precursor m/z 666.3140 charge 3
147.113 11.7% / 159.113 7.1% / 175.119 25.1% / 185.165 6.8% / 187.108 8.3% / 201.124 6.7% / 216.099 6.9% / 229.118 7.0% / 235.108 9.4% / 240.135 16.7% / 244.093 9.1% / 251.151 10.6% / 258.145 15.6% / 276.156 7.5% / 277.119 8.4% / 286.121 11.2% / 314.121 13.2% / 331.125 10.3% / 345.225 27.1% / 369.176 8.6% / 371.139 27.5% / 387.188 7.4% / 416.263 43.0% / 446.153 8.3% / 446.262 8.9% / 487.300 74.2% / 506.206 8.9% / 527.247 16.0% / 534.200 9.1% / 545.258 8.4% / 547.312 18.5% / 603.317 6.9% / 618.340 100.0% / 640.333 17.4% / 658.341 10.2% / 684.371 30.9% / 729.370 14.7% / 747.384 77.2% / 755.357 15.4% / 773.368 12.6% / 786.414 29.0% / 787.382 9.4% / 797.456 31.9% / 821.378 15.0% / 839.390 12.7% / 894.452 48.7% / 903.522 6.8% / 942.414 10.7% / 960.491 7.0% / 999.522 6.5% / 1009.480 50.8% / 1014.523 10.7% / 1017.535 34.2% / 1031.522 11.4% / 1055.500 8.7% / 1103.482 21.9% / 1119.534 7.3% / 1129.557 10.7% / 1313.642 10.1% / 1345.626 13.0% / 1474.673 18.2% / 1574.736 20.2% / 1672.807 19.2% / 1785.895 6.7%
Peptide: EKESAIDSQDFEMAAGLR
Match confidence: near certain
Precursor mass error: -0.3 ppm
Bond coverage: 13 of 17
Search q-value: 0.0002
Species: Streptomyces rimosus
Measured neutral mass: 1995.920 Da
Order not fixed by the main ion series: E1-K2, S4-A5, S8-Q9, G16-L17
Assignments:
175.119 → y1+
345.225 → y3+
416.263 → y4+
487.300 → y5+
618.340 → y6+
747.384 → y7+
894.452 → y8+
1009.480 → y9+
258.145 → b2+
387.188 → b3+
545.258 → b5+
658.341 → b6+
773.368 → b7+
1103.482 → b10+
729.370 → y7-H2O+
1119.534 → y10-H2O+
240.135 → b2-H2O+
369.176 → b3-H2O+
527.247 → b5-H2O+
640.333 → b6-H2O+
755.357 → b7-H2O+
201.124 → internal-ID-CO
216.099 → internal-SQ
229.118 → internal-ID
244.093 → internal-QD
277.119 → internal-FE
331.125 → internal-DSQ
446.153 → internal-DSQD

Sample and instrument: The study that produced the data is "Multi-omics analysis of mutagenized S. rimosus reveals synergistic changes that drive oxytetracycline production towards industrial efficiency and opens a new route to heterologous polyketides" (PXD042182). The sample derives from Streptomyces rimosus subsp. rimosus. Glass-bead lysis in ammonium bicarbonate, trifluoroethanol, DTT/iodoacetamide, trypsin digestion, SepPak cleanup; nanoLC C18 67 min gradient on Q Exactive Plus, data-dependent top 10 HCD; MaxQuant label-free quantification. Sample conditions: material: cells. Proteolysis: trypsin. Where isotope peaks gave a fragment's charge, it was converted to its singly charged m/z.